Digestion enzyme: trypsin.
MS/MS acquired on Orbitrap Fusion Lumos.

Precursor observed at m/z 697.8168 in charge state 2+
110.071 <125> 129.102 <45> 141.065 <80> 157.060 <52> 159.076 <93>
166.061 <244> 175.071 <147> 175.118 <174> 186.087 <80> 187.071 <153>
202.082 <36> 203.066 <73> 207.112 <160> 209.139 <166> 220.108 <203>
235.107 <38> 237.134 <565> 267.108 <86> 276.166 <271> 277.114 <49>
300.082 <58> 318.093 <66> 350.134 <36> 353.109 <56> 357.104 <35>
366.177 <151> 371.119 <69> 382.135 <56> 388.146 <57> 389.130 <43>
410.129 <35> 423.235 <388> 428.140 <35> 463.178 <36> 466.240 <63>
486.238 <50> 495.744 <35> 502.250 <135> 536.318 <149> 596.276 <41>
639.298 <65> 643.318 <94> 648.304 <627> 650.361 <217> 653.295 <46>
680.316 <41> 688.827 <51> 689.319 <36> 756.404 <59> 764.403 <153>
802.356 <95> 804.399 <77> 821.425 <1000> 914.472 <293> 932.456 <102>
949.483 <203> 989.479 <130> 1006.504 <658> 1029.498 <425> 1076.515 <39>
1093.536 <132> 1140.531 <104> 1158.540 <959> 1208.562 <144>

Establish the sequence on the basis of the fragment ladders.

Precursor m/z = 697.8168, charge = 2+, neutral mass = 1393.619 Da.

y ions: C-terminus first, starting mass water plus a proton (19.018):
y1 175.118: +156.100 = R
y2 276.166: +101.048 = T
y3 423.235: +147.069 = F
y4 536.318: +113.083 = L/I
y5 650.361: +114.043 = N
y6 764.403: +114.042 = N
y7 821.425: +57.022 = G
y8 949.483: +128.058 = Q
y9 1006.504: +57.021 = G
y10 1093.536: +87.032 = S
y11 1208.562: +115.026 = tentatively D
From the last y ion to the whole peptide (MH+): 186.06 = tentatively W, or A + D, or E + G, order unknown

Reading the b ions from the N-terminus, with a proton (1.007) as the start:
b 187.071: +186.064 = tentatively W, or A + D, or E + G, order unknown
b 389.130: +202.059 = tentatively A + M, or D + S, order unknown

These steps get as far as <186.064><115.026>SGQGNNLFTR, leaving the gaps open. Any L could be I.

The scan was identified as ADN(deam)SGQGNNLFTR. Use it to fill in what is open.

186.064: AD, 186.064 by calculation
115.026: N(deam), 115.027 by calculation
The peptide's calculated mass is 1393.622 Da.

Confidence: 0.99
Peak assignments: y1 175.118; y2 276.166; y3 423.235; y4 536.318; y5 650.361; y6 764.403; y7 821.425; y8 949.483; y9 1006.504; y10 1093.536; y11 1208.562; b2 187.071; b4 389.130; y7-NH3 804.399; y8-NH3 932.456; y8-H2O²⁺ 466.240; y9-NH3 989.479; y10-NH3 1076.515; y11-NH3²⁺ 596.276; y12-H2O²⁺ 653.295; b4-H2O 371.119; b5-H2O 428.140; a2 159.076; N(deam)S-CO internal 175.071; GQ internal 186.087; N(deam)S internal 203.066; DN(deam)S-H2O internal 300.082; DN(deam)S internal 318.093; N(deam)SGQ internal 388.146